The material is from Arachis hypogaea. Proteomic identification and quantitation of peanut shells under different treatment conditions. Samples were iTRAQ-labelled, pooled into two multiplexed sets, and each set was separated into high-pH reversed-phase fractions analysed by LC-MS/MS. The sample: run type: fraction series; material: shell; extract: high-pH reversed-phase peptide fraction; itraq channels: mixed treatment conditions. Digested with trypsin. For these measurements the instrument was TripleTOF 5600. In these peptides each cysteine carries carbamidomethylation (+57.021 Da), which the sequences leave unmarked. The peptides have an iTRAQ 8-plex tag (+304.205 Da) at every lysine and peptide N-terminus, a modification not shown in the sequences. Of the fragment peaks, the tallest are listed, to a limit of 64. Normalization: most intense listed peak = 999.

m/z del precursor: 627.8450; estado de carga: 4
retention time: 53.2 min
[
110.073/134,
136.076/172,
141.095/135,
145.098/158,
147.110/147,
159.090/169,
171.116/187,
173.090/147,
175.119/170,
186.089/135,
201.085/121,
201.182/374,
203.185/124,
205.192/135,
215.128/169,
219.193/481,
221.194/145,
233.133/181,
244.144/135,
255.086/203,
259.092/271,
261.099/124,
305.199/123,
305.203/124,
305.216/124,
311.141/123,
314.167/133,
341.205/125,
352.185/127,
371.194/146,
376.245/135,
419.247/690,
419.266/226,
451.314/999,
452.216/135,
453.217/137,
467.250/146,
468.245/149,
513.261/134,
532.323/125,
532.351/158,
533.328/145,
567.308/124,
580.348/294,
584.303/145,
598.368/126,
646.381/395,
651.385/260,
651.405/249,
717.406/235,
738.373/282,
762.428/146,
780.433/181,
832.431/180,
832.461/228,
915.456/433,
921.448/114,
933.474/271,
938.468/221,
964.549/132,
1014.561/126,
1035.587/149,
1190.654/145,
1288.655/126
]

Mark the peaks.
314.167: internal ELA | 419.247: b1 | 451.314: y1 | 580.348: y2 | 646.381: b3 | 651.405: y3 | 717.406: b4 | 762.428: y4-H2O | 780.433: y4 | 832.461: b5 | 915.456: b6-H2O | 933.474: b6 | 964.549: y6 | 1014.561: b7-H2O | 1035.587: y7

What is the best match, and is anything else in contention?
NINADTVAGELAAALEAEK
Confidence in the match: 99%

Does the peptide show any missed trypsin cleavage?
Zero.